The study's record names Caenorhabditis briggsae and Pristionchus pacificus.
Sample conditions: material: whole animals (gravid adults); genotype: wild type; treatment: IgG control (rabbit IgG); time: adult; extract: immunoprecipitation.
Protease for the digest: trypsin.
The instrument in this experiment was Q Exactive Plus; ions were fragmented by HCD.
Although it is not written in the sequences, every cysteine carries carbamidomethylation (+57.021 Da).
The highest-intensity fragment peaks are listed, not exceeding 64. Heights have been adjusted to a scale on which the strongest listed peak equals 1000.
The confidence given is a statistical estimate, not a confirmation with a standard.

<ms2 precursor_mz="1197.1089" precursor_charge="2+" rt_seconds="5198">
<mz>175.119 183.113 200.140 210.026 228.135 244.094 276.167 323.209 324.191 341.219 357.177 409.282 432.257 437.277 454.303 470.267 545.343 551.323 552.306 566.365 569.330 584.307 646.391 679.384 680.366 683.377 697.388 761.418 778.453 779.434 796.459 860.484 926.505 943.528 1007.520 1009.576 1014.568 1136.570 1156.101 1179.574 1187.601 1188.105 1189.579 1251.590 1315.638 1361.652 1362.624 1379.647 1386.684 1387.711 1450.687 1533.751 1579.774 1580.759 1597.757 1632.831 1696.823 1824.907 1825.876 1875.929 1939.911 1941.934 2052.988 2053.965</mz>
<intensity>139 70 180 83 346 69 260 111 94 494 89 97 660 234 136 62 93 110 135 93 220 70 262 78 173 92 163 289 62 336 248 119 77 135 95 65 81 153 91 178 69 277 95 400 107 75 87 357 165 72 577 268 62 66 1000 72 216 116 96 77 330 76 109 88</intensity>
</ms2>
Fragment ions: 175.119 is y1 +R, 276.167 is y2 +T, 432.257 is y4 +GV, 545.343 is y5 +I, 646.391 is y6 +T, 761.418 is y7 +D, 860.484 is y8 +V, 1007.520 is y9 +M[Oxidation], 1136.570 is y10 +E, 1251.590 is y11 +D, 1379.647 is y12 +Q, 1450.687 is y13 +A, 1597.757 is y14 +F, 1696.823 is y15 +V, 1939.911 is y17 +DQ, 2052.988 is y18 +I, 228.135 is b2 +QV, 341.219 is b3 +L, 454.303 is b4 +I, 569.330 is b5 +D, 697.388 is b6 +Q, 796.459 is b7 +V, 943.528 is b8 +F, 1014.568 is b9 +A, 1386.684 is b12 +QDE, 1362.624 is y12-NH3, 1533.751 is y14-CH4SO, 1632.831 is y15-CH4SO, 323.209 is b3-H2O, 324.191 is b3-NH3, 437.277 is b4-NH3, 551.323 is b5-H2O, 552.306 is b5-NH3, 679.384 is b6-H2O, 680.366 is b6-NH3, 778.453 is b7-H2O, 779.434 is b7-NH3, 926.505 is b8-NH3, 200.140 is a2, 1188.105 is parent-H2O 2+, 244.094 is internal DQ, 357.177 is internal IDQ
What it could be:
1. QVLIDQVFAQDEM[Oxidation]VDTIGVTR: 99%
PTMs: oxidation on M13
Formula: C103H169N27O36S
Monoisotopic mass: 2392.1944 Da
Observed mass: 2392.203 Da
Stretches of unproven order: Q1-V2, G18-V19